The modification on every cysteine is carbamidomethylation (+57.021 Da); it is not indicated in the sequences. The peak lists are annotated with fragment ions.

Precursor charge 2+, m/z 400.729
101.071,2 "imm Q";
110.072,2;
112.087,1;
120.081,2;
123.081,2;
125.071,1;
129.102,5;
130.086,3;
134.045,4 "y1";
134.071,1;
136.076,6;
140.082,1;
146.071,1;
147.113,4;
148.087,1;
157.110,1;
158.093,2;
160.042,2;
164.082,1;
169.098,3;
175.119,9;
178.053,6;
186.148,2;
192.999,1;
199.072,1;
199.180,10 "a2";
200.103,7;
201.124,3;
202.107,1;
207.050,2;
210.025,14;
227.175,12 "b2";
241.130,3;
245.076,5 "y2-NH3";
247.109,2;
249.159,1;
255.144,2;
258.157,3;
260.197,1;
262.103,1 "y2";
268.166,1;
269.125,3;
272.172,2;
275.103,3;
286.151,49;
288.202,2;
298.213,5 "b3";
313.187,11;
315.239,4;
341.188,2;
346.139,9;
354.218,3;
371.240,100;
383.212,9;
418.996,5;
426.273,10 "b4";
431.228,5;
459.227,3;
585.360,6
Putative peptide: IIAQIQD
Reliability: 0.90
Formula: C35H61N9O12
Intensity explained: 13%
Bonds covered: 5 of 6
Precursor neutral mass: 799.443 Da
Stretches of unproven order: none

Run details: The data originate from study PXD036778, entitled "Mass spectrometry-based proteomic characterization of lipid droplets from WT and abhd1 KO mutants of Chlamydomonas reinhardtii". Species sampled: Chlamydomonas reinhardtii. Cleaved with trypsin. Spectrometer: Q Exactive HF.